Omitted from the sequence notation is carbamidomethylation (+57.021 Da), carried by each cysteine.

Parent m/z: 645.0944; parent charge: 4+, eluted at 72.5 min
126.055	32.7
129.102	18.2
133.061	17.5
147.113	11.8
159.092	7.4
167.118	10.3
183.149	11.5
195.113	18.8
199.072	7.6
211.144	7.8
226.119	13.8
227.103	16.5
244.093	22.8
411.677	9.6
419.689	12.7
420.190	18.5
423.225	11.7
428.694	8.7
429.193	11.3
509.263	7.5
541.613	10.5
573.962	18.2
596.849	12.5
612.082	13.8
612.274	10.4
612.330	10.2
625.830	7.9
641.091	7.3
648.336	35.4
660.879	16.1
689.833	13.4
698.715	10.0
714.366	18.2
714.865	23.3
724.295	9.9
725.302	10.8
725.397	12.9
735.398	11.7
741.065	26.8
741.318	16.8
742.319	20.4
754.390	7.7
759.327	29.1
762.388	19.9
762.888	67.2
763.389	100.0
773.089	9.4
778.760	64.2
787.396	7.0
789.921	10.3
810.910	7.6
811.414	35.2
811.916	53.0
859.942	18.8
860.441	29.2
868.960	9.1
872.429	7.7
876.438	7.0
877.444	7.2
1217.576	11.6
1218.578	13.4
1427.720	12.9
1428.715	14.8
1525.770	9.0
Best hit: DQLQRLSGTEEQHLQAIRRLEG
Confidence in the match: 90%
PTMs: none | Molecular formula: C107H181N37O37 | Theoretical neutral mass: 2576.3419 Da | Matched intensity: 19% | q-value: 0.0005 | Observed mass: 2576.348 Da | Order taken from the database: D1-Q2, Q4-S7, G8-T9, H13-G22
Peaks accounted for:
244.093: b2+
596.849: y10++
660.879: y11++
725.397: y12++
741.065: y19+++
778.760: y20+++
789.921: y13++
859.942: y15-H2O++
860.441: y15-NH3++
868.960: y15++

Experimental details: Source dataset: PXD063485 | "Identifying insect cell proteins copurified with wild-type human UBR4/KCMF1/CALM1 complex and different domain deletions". The sample was sourced from Trichoplusia ni. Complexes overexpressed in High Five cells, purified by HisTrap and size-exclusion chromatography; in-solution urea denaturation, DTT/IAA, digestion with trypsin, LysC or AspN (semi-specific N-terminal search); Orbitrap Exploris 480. Experimental condition: strain: High Five cells; material: purified recombinant human UBR4/KCMF1/CALM1 complex with copurified insect proteins; extract: HisTrap affinity and size-exclusion purification. For digestion, Asp-N was used. Acquisition: HCD on Orbitrap Exploris 480.